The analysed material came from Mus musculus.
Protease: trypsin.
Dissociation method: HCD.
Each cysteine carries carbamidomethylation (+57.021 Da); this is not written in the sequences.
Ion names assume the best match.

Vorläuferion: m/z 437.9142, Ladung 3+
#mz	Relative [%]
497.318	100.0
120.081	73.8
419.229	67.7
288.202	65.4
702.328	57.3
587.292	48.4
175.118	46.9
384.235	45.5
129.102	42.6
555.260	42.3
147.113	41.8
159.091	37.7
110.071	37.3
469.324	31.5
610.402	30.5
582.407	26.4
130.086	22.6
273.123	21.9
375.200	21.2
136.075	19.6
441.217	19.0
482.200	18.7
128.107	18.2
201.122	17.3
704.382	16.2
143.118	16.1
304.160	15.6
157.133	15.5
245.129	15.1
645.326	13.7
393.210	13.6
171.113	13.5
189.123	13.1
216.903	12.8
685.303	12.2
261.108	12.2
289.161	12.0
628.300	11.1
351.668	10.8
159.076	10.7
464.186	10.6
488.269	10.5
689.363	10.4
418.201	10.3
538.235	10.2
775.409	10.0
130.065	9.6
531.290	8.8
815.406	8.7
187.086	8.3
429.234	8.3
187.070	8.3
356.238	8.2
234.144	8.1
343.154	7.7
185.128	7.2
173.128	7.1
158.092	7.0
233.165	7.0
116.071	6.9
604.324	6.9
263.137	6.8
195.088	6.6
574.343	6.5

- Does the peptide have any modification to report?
  None to report.

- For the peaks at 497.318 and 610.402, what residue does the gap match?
  The two peaks differ by 113.084; this matches leucine or isoleucine (L/I), residue mass 113.084.

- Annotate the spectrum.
  H immonium: 110.071
F immonium: 120.081
y1-NH3: 158.092
y1: 175.118
y2: 304.160
y5-NH3(2+): 343.154
y5(2+): 351.668
a4: 356.238
IFN internal: 375.200
b4: 384.235
y3: 441.217
a5: 469.324
b5: 497.318
y4-NH3: 538.235
y4: 555.260
a6: 582.407
b6: 610.402
y5-NH3: 685.303
y5: 702.328
y6: 815.406

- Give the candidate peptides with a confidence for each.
  RGVALIFNHER
ID confidence: almost certain
Likely also present: HGESAWNLENR (3+, m/z 438.21): b2 195.088, y2 289.161, y3 418.201, b5 482.200, y4 531.290, y5 645.326